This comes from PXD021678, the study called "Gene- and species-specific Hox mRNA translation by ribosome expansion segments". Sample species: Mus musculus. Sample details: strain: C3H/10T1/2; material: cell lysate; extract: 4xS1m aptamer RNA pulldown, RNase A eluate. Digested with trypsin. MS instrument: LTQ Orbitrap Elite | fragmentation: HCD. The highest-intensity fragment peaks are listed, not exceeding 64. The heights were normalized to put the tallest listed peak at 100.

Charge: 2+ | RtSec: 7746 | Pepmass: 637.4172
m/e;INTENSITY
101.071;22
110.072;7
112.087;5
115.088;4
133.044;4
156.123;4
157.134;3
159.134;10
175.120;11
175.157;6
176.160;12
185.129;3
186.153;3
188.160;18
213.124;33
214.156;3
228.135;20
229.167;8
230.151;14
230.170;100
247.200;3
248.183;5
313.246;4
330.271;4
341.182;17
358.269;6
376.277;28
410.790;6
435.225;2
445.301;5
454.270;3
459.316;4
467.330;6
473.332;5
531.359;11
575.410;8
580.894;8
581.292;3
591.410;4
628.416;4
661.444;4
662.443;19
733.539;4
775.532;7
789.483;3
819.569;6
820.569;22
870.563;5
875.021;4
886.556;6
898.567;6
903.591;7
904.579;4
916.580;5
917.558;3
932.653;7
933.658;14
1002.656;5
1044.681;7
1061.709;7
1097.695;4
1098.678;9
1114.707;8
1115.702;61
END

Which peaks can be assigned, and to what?
Q immonium at 101.071 | a2 at 185.129 | b2 at 213.124 | whole tag at 230.170 | b3 at 341.182 | y1-H2O at 358.269 | y1 at 376.277 | b4 at 454.270 | y4 2+ at 467.330 | y5 2+ at 531.359 | y6 2+ at 580.894 | precursor-H2O 2+ at 628.416 | y2 at 733.539 | y3 at 820.569 | a6 at 870.563 | b6 at 898.567 | y4 at 933.658 | y5-NH3 at 1044.681 | y5 at 1061.709

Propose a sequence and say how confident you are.
[Acetyl]-AVQISK[TMT6plex]K[TMT6plex]
Est. probability: 0.99

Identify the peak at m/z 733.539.
The signal at m/z 733.539 corresponds to y2, namely the last 2 residues (KK), charge 1+.

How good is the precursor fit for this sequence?
The deviation from the calculated m/z of 637.4158 is +2.1 ppm.

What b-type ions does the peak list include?
b2, b3, b4 and b6.